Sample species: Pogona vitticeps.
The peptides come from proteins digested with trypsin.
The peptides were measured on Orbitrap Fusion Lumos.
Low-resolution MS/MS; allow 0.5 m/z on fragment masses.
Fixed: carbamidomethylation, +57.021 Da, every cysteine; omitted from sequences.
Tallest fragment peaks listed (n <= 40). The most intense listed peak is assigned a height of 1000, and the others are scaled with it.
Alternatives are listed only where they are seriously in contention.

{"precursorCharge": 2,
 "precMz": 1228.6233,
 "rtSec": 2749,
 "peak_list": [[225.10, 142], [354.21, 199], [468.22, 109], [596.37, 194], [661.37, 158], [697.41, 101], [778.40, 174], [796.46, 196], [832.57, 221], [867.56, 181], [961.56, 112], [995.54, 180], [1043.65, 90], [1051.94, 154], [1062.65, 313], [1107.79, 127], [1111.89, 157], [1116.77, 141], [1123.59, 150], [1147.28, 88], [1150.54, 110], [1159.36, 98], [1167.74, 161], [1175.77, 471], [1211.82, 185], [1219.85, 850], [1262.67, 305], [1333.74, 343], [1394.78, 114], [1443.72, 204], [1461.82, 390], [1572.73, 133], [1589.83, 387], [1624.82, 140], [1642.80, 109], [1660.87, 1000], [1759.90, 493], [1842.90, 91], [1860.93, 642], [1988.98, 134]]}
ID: SHENKTVAQQASLTEQRLTVES, 0.99
Modified residues: none
Elemental formula: C101H170N32O39
Mass error: +0.7 ppm
Matched intensity: 87%
Cleavages seen: 15 of 21
Source protein: Rap1 GTPase-GDP dissociation stimulator 1 isoform X6 (RAP1GDS1, A0A6J0UKD5)
Protein positions: 587-608
Order not fixed by the main ion series: S1-H2, Q16-V20, E21-S22
Peak labels:
- 832.57: y7
- 961.56: y8
- 1062.65: y9
- 1175.77: y10
- 1262.67: y11
- 1333.74: y12
- 1461.82: y13
- 1589.83: y14
- 1660.87: y15
- 1759.90: y16
- 1860.93: y17
- 1988.98: y18
- 1116.77: y20^2
- 225.10: b2
- 354.21: b3
- 468.22: b4
- 596.37: b5
- 697.41: b6
- 796.46: b7
- 867.56: b8
- 995.54: b9
- 1123.59: b10
- 1394.78: b13
- 1624.82: b15
- 1111.89: b20^2
- 1443.72: y13-18
- 1642.80: y15-18
- 1107.79: y20-18^2
- 778.40: b7-18
- 1219.85: prec-18^2